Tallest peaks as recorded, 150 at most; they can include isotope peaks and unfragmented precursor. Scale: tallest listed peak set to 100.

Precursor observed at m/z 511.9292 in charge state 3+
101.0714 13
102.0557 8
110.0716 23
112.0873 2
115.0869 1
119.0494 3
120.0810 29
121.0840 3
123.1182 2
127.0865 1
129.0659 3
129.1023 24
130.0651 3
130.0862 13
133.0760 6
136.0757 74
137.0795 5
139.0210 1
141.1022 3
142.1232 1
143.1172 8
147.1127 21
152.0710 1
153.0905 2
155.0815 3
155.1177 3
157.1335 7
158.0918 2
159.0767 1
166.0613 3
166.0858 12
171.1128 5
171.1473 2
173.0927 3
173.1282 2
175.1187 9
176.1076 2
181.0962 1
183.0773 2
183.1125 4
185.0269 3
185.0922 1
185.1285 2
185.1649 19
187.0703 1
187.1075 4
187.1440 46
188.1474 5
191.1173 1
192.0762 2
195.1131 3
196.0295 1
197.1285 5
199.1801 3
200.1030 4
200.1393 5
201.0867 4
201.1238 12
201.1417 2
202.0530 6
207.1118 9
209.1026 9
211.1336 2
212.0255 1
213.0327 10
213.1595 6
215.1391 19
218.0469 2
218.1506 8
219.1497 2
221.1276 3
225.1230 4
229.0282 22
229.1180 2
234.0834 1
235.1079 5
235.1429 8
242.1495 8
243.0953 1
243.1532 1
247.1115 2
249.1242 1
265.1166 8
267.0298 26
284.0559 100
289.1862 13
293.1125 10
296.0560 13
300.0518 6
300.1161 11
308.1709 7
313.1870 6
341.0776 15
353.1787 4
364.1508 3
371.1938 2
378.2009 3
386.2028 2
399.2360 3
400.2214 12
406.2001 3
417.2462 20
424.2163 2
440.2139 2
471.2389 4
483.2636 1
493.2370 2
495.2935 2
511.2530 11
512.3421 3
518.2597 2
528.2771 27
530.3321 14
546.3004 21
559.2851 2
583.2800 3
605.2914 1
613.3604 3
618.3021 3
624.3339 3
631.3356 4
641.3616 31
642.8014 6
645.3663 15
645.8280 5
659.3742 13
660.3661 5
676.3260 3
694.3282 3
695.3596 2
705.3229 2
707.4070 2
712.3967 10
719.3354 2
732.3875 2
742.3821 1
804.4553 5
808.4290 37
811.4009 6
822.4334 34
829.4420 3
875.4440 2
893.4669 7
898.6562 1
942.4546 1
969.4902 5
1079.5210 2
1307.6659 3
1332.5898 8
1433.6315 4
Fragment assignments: y(1) (147.1127), y(4) (518.2597), y(5) (631.3356), y(6) (732.3875), y(7) (829.4420), b(2) (209.1026), b(3) (308.1709), b(4) (471.2389), b(5) (618.3021), b(6) (705.3229), b(12)²⁺ (694.3282), y(1)-H2O (129.1023), y(1)-NH3 (130.0862), y(3)-NH3 (386.2028), y(10)-NH3²⁺ (605.2914), y(11)-H2O (1307.6659), immonium Q (101.0714), immonium H (110.0716), immonium F (120.0810), immonium Y (136.0757), immonium F iso1 (121.0840), immonium Y iso1 (137.0795)
Candidate sequences:
1. AHVYFSPTLDQQK (confidence 99%)
Modifications: none
Chemical formula: C70H104N18O21
Monoisotopic mass: 1532.7623 Da
Precursor mass error: +2.2 ppm
Intensity explained: 21%
Backbone bonds with an ion: 9 of 12
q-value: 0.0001
Source protein: Inter-alpha-trypsin inhibitor heavy chain H3 (itih3a.2, A0ACD6B5R8)
Protein positions: 215-227
Measured neutral mass: 1532.766 Da

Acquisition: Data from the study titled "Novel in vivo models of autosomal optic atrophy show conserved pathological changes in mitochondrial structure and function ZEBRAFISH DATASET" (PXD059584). The biological material was derived from Danio rerio. Recorded for this sample: material: larval heads. Enzyme: trypsin. MS/MS acquired on Q Exactive. The peak lists were processed by MaxQuant, which moves fragments of known charge to their 1+ m/z.